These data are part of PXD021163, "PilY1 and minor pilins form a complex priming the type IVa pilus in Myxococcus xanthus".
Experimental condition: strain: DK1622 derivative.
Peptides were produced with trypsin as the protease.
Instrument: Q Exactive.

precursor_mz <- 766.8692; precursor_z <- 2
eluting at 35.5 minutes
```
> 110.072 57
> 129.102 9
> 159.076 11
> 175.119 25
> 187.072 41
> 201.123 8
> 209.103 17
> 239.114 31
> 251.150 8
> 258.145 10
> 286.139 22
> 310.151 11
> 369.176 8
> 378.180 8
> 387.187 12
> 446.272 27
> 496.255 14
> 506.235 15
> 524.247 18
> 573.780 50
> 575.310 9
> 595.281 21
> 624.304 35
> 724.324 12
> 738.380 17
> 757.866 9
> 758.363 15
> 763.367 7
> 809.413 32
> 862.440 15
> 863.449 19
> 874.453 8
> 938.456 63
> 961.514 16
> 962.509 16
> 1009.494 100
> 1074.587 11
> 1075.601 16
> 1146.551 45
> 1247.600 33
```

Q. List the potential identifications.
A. DAVTHAEAYEGTLR
Chance of being right: 0.99

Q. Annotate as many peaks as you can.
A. 1009.494 [y9]; 938.456 [y8]; 110.072 [immonium H]; 573.780 [y10^2+]; 1146.551 [y10]; 187.072 [b2]; 624.304 [y11^2+]; 1247.600 [y11]; 809.413 [y7]; 239.114 [int TH]; 446.272 [y4]; 175.119 [y1]; 286.139 [b3]; 595.281 [b6]; 524.247 [b5]; 738.380 [y6]; 209.103 [int HA]; 506.235 [b5-18]; 758.363 [prec-17^2+]; 724.324 [b7]; 387.187 [b4]; 159.076 [a2]; 310.151 [int THA]; 258.145 [a3]; 575.310 [y5]; 757.866 [prec-18^2+]; 369.176 [b4-18]; 201.123 [int VT]